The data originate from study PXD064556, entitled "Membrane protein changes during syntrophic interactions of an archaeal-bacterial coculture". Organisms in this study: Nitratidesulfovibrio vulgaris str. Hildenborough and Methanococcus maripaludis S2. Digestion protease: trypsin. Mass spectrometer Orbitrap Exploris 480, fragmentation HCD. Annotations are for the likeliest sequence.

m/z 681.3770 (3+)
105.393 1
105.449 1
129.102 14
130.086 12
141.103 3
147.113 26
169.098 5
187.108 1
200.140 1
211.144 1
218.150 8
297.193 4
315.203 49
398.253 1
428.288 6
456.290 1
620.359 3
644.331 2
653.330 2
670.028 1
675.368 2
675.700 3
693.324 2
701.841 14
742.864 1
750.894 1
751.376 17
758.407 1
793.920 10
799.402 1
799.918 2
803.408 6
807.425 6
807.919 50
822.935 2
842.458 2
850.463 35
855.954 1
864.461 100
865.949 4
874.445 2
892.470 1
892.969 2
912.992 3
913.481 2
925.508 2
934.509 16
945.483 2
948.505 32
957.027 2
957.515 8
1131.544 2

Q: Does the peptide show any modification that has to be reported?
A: None.

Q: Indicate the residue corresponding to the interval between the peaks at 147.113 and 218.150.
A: Observed 71.037, residue mass 71.037, matched to alanine (A).

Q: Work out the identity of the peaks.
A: 147.113: y_1+, 218.150: y_2+, 315.203: y_3+, 428.288: y_4+, 456.290: y_8++, 620.359: y_12++, 822.935: y_15++, 398.253: b_4+, 803.408: b_7+, 874.445: b_8+, 945.483: b_9+, 1131.544: b_11+, 644.331: b_12++, 701.841: b_13++, 751.376: b_14++, 807.919: b_15++, 864.461: b_16++, 912.992: b_17++, 948.505: b_18++, 129.102: y_1-H2O+, 130.086: y_1-NH3+, 200.140: y_2-H2O+, 297.193: y_3-H2O+, 892.470: y_16-NH3++, 693.324: b_13-NH3++, 742.864: b_14-NH3++, 799.402: b_15-NH3++, 855.954: b_16-NH3++, 675.368: parent-H2O+++, 675.700: parent-NH3+++, 141.103: internal PA-CO, 169.098: internal PA, 211.144: internal LP, 892.969: y_16-NH3++ isotope

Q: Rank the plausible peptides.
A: GALREFEAAGERDVILPAK (very strong, 99%)

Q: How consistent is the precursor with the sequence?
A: Theoretical m/z = 681.3725, thus error = +6.6 ppm.

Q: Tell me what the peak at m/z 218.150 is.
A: m/z 218.150 represents y_2+, namely the last 2 residues (AK), charge 1+.